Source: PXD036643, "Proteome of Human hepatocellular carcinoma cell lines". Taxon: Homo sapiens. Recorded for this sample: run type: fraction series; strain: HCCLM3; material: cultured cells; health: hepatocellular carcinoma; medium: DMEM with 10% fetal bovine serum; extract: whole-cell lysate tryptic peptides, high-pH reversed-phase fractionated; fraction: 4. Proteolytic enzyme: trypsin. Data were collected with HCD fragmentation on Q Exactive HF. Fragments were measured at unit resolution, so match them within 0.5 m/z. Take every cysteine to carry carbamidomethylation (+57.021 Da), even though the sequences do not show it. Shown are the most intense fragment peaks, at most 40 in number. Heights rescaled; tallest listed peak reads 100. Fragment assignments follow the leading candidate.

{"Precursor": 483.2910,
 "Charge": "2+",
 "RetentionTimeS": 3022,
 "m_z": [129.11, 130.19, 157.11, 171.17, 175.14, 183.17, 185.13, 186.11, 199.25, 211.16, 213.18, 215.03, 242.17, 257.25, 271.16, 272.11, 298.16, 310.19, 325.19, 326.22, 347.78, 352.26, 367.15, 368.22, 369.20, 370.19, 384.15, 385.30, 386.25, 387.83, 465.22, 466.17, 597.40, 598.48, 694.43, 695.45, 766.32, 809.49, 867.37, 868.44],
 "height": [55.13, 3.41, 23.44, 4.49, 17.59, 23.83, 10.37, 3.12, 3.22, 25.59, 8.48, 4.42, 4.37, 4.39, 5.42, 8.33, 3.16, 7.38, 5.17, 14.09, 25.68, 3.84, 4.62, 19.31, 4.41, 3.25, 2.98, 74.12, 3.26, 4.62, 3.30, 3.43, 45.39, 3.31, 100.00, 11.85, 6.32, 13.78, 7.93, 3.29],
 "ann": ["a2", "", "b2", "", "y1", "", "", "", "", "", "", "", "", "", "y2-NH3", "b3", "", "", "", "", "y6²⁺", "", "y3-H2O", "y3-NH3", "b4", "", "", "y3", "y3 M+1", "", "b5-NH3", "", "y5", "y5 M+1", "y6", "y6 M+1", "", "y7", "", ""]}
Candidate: GVDPLVPLR, probability 99%
PTMs: none
Bond coverage: 5 of 8
Protein match: N-acetyl-D-glucosamine kinase (NAGK, Q9UJ70)
Organism: Homo sapiens
Precursor neutral mass: 964.567 Da
Residues the ladder does not order: G1-V2, L5-V6, P7-L8